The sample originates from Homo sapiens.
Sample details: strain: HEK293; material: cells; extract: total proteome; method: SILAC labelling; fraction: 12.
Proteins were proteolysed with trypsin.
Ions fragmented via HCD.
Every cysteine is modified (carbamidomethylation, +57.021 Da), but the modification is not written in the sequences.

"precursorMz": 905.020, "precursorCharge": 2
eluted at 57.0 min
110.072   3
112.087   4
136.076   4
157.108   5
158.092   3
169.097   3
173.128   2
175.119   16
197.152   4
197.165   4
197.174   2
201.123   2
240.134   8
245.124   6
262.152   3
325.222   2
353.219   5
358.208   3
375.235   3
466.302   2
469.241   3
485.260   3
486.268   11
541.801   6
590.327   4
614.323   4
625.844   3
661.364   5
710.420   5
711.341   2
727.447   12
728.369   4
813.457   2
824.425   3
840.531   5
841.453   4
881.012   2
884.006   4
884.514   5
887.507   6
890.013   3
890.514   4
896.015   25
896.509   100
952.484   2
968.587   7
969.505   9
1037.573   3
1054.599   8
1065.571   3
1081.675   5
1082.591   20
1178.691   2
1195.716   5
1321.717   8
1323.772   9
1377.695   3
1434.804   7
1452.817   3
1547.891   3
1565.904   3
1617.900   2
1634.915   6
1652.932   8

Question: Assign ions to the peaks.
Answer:
| m/z | ion |
|---|---|
| 175.119 | y1 |
| 262.152 | y2 |
| 375.235 | y3 |
| 727.447 | y7 |
| 840.531 | y8 |
| 968.587 | y9 |
| 1081.675 | y10 |
| 1195.716 | y11 |
| 1323.772 | y12 |
| 1452.817 | y13 |
| 1565.904 | y14 |
| 1652.932 | y15 |
| 486.268 | b4 |
| 614.323 | b5 |
| 728.369 | b6 |
| 841.453 | b7 |
| 969.505 | b8 |
| 485.260 | b8²⁺ |
| 1082.591 | b9 |
| 541.801 | b9²⁺ |
| 590.327 | b10²⁺ |
| 625.844 | b11²⁺ |
| 1321.717 | b12 |
| 661.364 | b12²⁺ |
| 1434.804 | b13 |
| 1547.891 | b14 |
| 1634.915 | b15 |
| 157.108 | y1-H2O |
| 158.092 | y1-NH3 |
| 245.124 | y2-NH3 |
| 358.208 | y3-NH3 |
| 710.420 | y7-NH3 |
| 1178.691 | y11-NH3 |
| 469.241 | b4-NH3 |
| 711.341 | b6-NH3 |
| 824.425 | b7-NH3 |
| 952.484 | b8-NH3 |
| 1065.571 | b9-NH3 |
| 1617.900 | b15-NH3 |
| 813.457 | a7 |
| 1054.599 | a9 |
| 896.015 | precursor-H2O²⁺ |
| 896.509 | precursor-NH3²⁺ |
| 169.097 | PA internal |
| 173.128 | SL-CO internal |
| 201.123 | SL internal |
| 240.134 | PAA internal |
| 353.219 | LPAA internal |
| 466.302 | PAALL internal |
| 112.087 | imm R-NH3 |

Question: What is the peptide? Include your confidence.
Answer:
#1 RSLEQNIQLPAALLSR: 99%

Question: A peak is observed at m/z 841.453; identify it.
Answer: The signal at m/z 841.453 is annotated b7: the first 7 residues (RSLEQNI), charge 1+.

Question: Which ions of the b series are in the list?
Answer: b4, b5, b6, b7, b8, b9, b10, b11, b12, b13, b14 and b15.